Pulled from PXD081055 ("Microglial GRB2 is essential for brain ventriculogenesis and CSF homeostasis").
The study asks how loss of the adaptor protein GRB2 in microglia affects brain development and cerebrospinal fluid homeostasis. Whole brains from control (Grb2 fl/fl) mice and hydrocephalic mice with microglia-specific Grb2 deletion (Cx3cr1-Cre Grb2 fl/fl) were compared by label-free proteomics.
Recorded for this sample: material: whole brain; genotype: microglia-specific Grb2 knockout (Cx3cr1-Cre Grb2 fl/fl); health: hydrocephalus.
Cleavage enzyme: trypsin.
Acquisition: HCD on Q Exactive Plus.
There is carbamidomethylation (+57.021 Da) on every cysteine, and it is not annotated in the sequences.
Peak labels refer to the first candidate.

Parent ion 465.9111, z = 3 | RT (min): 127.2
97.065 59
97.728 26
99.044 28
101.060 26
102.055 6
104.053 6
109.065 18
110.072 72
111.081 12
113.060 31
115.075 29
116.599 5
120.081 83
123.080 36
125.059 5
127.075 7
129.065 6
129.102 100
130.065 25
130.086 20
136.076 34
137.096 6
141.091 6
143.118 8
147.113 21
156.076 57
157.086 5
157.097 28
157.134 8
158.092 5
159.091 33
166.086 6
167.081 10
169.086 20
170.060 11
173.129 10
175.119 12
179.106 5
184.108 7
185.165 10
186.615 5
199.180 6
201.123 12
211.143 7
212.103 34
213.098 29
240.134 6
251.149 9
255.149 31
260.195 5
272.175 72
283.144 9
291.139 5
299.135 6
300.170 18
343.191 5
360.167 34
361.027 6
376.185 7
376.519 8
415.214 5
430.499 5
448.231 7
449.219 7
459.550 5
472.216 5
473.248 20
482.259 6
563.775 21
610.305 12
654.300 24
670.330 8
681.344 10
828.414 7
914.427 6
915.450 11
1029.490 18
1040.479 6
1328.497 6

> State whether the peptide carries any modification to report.
None to report.

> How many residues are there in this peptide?
The peptide is 13 residues long.

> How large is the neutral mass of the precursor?
Subtract 1.00728 from the m/z and multiply the result by 3: 1394.711 Da.

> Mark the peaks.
{"y1": 156.076, "y2": 213.098, "y3": 360.167, "y4": 473.248, "y5": 610.305, "y6": 681.344, "y7": 828.414, "y8": 915.450, "y9": 1029.490, "y10++": 563.775, "y10+++": 376.185, "b2": 157.097, "y8-H2O++": 449.219, "a2": 129.102, "internal-PNS": 299.135, "internal-PNSFAH": 654.300, "immonium H": 110.072, "immonium F": 120.081, "y10+++ isotope": 376.519}

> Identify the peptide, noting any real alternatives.
GVIPNSFAHIFGH
Certainty: 0.99